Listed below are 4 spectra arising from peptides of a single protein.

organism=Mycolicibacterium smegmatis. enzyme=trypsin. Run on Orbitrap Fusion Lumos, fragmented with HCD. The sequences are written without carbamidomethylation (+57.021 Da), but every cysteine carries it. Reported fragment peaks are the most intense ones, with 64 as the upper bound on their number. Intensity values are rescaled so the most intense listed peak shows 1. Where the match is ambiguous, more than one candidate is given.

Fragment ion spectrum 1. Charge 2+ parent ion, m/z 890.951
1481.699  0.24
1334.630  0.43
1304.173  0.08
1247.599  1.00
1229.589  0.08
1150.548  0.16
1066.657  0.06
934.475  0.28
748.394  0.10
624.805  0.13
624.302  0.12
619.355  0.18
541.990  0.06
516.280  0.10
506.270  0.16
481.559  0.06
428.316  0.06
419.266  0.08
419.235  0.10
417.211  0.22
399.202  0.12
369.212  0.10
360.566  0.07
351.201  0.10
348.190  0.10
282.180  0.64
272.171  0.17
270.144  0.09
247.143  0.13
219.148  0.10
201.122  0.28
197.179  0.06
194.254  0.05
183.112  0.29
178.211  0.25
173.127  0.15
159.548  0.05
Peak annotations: y2 at 272.171, y3 at 419.235, y4 at 506.270, y5 at 619.355, y6 at 748.394, y7 at 934.475, y9 at 1150.548, y10 at 1247.599, y10^2+ at 624.302, y11 at 1334.630, y12 at 1481.699, b2 at 201.122, y10-H2O at 1229.589, b2-H2O at 183.112, b3-H2O at 282.180, b5-H2O at 516.280, a2 at 173.127, int VF-CO at 219.148, int VF at 247.143, int TVF at 348.190, y10^2+ iso1 at 624.805
Ranking:
* VTVFSPSEWELSFPR - 99%

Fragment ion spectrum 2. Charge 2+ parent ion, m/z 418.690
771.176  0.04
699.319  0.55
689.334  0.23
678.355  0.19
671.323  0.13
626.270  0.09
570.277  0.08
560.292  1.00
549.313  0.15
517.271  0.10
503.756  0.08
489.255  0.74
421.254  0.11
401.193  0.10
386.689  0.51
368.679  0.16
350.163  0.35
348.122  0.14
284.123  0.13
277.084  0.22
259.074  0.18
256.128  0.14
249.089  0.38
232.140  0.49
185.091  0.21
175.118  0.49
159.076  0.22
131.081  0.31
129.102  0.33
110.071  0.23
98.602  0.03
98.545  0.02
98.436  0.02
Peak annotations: y1 at 175.118, y2 at 232.140, y4 at 489.255, y5 at 560.292, y6 at 689.334, b2 at 277.084, b3 at 348.122, y3-NH3 at 401.193, y6-H2O at 671.323, b2-H2O at 259.074, b3-CH4SO at 284.123, a2 at 249.089, parent-CH4SO^2+ at 386.689
Ranking:
* M(+15.99)EAAWGR - 99%

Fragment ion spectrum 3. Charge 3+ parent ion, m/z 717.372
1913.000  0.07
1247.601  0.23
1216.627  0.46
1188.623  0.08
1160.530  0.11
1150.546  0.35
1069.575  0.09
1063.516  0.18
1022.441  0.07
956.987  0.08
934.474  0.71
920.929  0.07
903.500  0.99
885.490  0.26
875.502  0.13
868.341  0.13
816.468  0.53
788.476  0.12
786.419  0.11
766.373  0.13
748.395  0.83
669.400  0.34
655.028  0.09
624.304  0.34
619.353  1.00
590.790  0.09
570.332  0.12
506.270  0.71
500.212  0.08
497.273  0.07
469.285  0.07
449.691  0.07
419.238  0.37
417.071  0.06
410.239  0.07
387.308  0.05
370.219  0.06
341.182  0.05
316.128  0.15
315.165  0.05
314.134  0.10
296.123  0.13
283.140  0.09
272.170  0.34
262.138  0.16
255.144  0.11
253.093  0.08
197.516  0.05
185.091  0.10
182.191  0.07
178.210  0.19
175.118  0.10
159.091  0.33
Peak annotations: y1 at 175.118, y2 at 272.170, y3 at 419.238, y4 at 506.270, y5 at 619.353, y6 at 748.395, y7 at 934.474, y8 at 1063.516, y9 at 1150.546, y10 at 1247.601, y10^2+ at 624.304, b3 at 370.219, b4 at 469.285, b5 at 570.332, b6 at 669.400, b7 at 816.468, b8 at 903.500, b11 at 1216.627, b13^2+ at 766.373, y2-NH3 at 255.144, b8-H2O at 885.490, b10-H2O at 1069.575, a7 at 788.476, a8 at 875.502, int SP at 185.091, int PSE-H2O at 296.123, int PSE at 314.134, int EW at 316.128, int PSEW at 500.212, imm(W) at 159.091
Ranking:
* VNRVTVFSPSEWELSFPR - 99%

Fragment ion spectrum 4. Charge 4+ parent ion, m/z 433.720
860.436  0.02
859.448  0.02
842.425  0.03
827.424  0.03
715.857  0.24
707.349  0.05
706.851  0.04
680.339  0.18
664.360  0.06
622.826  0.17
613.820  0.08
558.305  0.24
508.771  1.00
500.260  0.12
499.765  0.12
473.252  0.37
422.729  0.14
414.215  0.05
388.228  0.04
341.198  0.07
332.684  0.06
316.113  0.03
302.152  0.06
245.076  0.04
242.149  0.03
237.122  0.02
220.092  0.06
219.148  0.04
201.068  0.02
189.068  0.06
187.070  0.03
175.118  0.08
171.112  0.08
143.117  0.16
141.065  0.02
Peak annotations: y1 at 175.118, y3 at 388.228, y5^2+ at 341.198, y6^2+ at 422.729, y7^2+ at 473.252, y8^2+ at 508.771, y9^2+ at 558.305, y10^2+ at 622.826, y11^2+ at 680.339, y12^2+ at 715.857, b2 at 189.068, b3 at 302.152, y5-NH3 at 664.360, y5-NH3^2+ at 332.684, y6-NH3 at 827.424, y6-NH3^2+ at 414.215, y8-H2O^2+ at 499.765, y8-NH3^2+ at 500.260, y10-H2O^2+ at 613.820, y12-H2O^2+ at 706.851, y12-NH3^2+ at 707.349, int GL-CO at 143.117, int GL at 171.112, int AD at 187.070, int GLA at 242.149, int DE at 245.076, int ADE at 316.113
Ranking:
* MGLADEVATYHRVNR - 99%

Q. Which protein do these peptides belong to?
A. Geranylgeranyl reductase (MSMEI_0998, I7G7T9).

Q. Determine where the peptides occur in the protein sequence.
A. MGLADEVATYHRVNR (59-73), VNRVTVFSPSEWELSFPR (71-88), VTVFSPSEWELSFPR (74-88), MEAAWGR (338-344).

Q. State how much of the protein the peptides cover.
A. Residues covered: 37; residues in the protein: 395; coverage: 9%.